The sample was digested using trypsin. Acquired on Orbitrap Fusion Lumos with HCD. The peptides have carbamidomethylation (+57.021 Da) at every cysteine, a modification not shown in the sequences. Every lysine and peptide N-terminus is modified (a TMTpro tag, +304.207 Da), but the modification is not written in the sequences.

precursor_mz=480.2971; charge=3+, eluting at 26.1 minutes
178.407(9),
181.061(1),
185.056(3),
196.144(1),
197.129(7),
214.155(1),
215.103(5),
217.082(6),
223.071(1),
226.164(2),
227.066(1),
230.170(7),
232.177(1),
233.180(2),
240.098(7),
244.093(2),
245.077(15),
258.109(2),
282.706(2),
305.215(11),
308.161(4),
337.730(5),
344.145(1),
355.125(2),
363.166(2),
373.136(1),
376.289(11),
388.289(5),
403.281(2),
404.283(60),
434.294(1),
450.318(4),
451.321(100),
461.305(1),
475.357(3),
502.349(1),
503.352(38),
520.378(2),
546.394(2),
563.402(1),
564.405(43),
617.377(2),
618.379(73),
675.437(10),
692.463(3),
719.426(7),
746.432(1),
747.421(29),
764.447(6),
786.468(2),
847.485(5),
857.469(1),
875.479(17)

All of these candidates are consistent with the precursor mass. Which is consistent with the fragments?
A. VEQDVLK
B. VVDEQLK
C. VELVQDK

Candidate B. Matching b and y ions: 6 for A, 10 for B and 3 for C.

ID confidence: fairly confident, 95%
Fragment annotation: VD internal at 215.10; DE-28 internal at 217.08; y1^2 at 226.16; DE-18 internal at 227.07; EQ-18 internal at 240.10; DE internal at 245.08; EQ internal at 258.11; y2^2 at 282.71; cleaved tag at 305.22; VDE internal at 344.15; DEQ-18 internal at 355.13; DEQ internal at 373.14; a1 at 376.29; b1 at 404.28; y1-17 at 434.29; y1 at 451.32; a2 at 475.36; b2 at 503.35; y2-18 at 546.39; y2 at 564.41; b3 at 618.38; y3-17 at 675.44; y3 at 692.46; a4 at 719.43; b4 at 747.42; a5 at 847.49; b5-18 at 857.47; b5 at 875.48